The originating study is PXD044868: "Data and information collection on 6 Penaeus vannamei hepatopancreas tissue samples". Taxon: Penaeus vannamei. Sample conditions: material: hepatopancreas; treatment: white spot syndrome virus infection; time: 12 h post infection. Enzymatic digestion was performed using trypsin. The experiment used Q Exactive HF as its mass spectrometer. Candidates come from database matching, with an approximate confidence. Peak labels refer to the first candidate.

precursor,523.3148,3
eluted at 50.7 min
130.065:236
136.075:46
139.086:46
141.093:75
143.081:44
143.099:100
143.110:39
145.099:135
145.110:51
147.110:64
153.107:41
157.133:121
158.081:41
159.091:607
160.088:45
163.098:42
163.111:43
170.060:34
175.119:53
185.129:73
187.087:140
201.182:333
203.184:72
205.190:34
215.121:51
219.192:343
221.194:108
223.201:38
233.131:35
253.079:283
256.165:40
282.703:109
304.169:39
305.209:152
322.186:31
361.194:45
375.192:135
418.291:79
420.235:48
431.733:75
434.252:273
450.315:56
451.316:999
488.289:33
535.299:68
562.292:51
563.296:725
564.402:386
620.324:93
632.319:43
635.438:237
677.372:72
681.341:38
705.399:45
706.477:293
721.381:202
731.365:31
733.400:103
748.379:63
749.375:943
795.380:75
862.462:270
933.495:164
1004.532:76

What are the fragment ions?
y1 +K[iTRAQ8plex]	451.316
y2 +L	564.402
y2^2+	282.703
y3 +A	635.438
y4 +A	706.477
b1 +[iTRAQ8plex]-E	434.252
b2 +E	563.296
b3 +W	749.375
b4 +I	862.462
b5 +A	933.495
b6 +A	1004.532
b3-H2O	731.365
a2	535.299
a3	721.381
internal AA	143.081
internal IA-CO	157.133
internal IA	185.129
internal IAA	256.165
Imm-W	159.091

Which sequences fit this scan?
{"[iTRAQ8plex]-EEWIAALK[iTRAQ8plex]": "99%"}